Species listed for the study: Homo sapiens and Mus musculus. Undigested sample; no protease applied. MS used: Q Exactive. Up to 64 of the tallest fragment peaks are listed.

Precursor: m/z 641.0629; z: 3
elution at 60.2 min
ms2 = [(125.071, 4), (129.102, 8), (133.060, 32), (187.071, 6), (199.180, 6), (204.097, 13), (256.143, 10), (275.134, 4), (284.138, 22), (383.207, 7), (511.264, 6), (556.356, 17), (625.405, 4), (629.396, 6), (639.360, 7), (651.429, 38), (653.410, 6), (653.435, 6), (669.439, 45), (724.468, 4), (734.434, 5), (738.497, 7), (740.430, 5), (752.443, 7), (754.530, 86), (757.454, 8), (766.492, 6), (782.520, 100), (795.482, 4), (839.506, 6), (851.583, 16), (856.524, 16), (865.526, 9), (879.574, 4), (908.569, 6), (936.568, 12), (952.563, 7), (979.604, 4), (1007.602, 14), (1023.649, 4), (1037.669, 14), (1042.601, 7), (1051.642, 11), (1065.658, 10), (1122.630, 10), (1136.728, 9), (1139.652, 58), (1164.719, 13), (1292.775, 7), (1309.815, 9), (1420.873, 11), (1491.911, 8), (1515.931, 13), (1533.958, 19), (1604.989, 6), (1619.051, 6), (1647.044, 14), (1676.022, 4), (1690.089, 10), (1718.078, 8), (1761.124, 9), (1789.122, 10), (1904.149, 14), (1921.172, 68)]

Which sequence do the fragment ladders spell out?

Charge 3+ and m/z 641.0629 put the neutral mass of the precursor at 1920.167 Da.

y ions read from the C-terminal end; the starting point is water plus a proton (19.018):
y1 133.060: +114.042 = N
y2 204.097: +71.037 = A
y3 275.134: +71.037 = A
y ion 629.396: +354.262 = a gap of unknown composition
y ion 757.454: +128.058 = Q
y ion 856.524: +99.070 = V
y ion 1042.601: +186.077 = W
y ion 1139.652: +97.051 = P
Intact peptide (MH+) less the final y ion: 781.52 = a gap of unknown composition

b series from the N-terminal end, starting value H+ (1.007):
b ion 556.356: +555.349 = a gap of unknown composition
b ion 669.439: +113.083 = L/I
b ion 782.520: +113.081 = L/I
b ion 879.574: +97.054 = P
b ion 1065.658: +186.084 = W
b ion 1164.719: +99.061 = V
b ion 1292.775: +128.056 = Q
b ion 1420.873: +128.098 = K
b ion 1533.958: +113.085 = L/I
b ion 1647.044: +113.086 = L/I
b ion 1718.078: +71.034 = A
b ion 1789.122: +71.044 = A
Difference between MH+ less water and the last b ion: 114.04 = N

Reading, N- to C-terminus: [555.349]LLPWVQKLLAAN (unresolved stretches are given as masses). Read L as L or I.

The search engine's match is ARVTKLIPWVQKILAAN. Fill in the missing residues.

555.349: ARVTK, 555.349 by calculation
Total: 1920.167 Da calculated, 1920.167 Da from the precursor.

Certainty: 0.99
Labelled peaks: 133.060 = y1, 187.071 = y2-NH3, 204.097 = y2, 256.143 = internal-PW-CO, 275.134 = y3, 284.138 = internal-PW, 383.207 = internal-PWV, 511.264 = internal-PWVQ, 556.356 = b5, 629.396 = y6, 639.360 = internal-PWVQK, 651.429 = b6-H2O, 669.439 = b6, 740.430 = y7-NH3, 752.443 = internal-PWVQKI, 754.530 = a7, 757.454 = y7, 782.520 = b7, 851.583 = a8, 856.524 = y8, 879.574 = b8, 1042.601 = y9, 1065.658 = b9, 1122.630 = y10-NH3, 1136.728 = a10, 1139.652 = y10, 1164.719 = b10, 1292.775 = b11, 1420.873 = b12, 1533.958 = b13, 1619.051 = a14, 1647.044 = b14, 1676.022 = y15-H2O, 1690.089 = a15, 1718.078 = b15, 1761.124 = a16, 1789.122 = b16, 1921.172 = p